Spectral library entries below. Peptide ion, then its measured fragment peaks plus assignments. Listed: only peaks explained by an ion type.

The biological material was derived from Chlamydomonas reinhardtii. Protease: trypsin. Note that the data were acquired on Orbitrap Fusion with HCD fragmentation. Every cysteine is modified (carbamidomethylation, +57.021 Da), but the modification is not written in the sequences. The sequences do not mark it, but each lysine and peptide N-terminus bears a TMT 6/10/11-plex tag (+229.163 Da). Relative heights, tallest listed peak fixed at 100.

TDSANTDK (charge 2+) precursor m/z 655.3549
230.171 67 intact tag
303.224 7 a(1)
331.218 16 b(1)
376.276 100 y(1)
446.246 72 b(2)
491.304 12 y(2)
505.282 4 a(3)
533.278 17 b(3)
592.351 14 y(3)
604.316 16 b(4)
646.351 46 parent-H2O^2
646.848 47 parent-NH3^2
689.365 5 y(4)-NH3
706.394 20 y(4)
718.361 19 b(5)
777.432 16 y(5)
819.406 9 b(6)
846.449 2 y(6)-H2O
864.465 56 y(6)
916.423 4 b(7)-H2O
934.434 81 b(7)
961.477 3 y(7)-H2O
962.475 3 y(7)-H2O isotope
979.492 23 y(7)
Conf.: almost certain

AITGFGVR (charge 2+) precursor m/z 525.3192
120.081 12 immonium F
158.093 14 y(1)-NH3
175.119 64 y(1)
230.171 69 intact tag
257.162 7 y(2)-NH3
273.212 12 a(1)
301.208 28 b(1)
314.184 13 y(3)-NH3
414.296 18 b(2)
515.338 13 b(3)
516.317 21 parent-H2O^2
535.298 9 y(5)
572.362 33 b(4)
636.349 34 y(6)
691.438 14 a(5)
719.431 30 b(5)
732.411 22 y(7)-NH3
749.434 34 y(7)
776.452 100 b(6)
847.527 17 a(7)
875.516 37 b(7)
Conf.: almost certain